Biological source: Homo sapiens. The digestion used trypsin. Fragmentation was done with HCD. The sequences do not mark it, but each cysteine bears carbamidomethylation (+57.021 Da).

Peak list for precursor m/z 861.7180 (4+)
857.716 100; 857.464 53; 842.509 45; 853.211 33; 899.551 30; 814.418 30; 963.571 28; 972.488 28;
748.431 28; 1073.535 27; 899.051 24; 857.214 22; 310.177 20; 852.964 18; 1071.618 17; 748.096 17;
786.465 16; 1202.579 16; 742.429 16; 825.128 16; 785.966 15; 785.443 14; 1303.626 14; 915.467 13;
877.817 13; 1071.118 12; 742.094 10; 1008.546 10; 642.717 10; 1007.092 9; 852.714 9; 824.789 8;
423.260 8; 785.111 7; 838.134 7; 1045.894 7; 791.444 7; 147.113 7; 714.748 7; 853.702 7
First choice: VRKVVKAQQLWYAIIESQTETGTPYMLYK (near certain)
Mass error: +3.1 ppm | Share of listed intensity explained: 79% | Bond coverage: 14 of 28 | Organism: Homo sapiens | Order not fixed by the main ion series: V1-A13, P24-M26
Marked peaks: y1 at 147.11, y2 at 310.18, y3 at 423.26, y6 at 814.42, y7 at 915.47, y8 at 972.49, y9 at 1073.54, y10 at 1202.58, y11 at 1303.63, b13^2+ at 785.97, b14^2+ at 842.51, b15^2+ at 899.05, b16^2+ at 963.57, b16^3+ at 642.72, b17^2+ at 1007.09, b18^2+ at 1071.12, b19^3+ at 748.10, b21^3+ at 824.79, precursor-18^4+ at 857.21, precursor-17^4+ at 857.46, b19^3+ isotope at 748.43, b13^2+ isotope at 786.47, b21^3+ isotope at 825.13, precursor-17^4+ isotope at 857.72, b15^2+ isotope at 899.55, b18^2+ isotope at 1071.62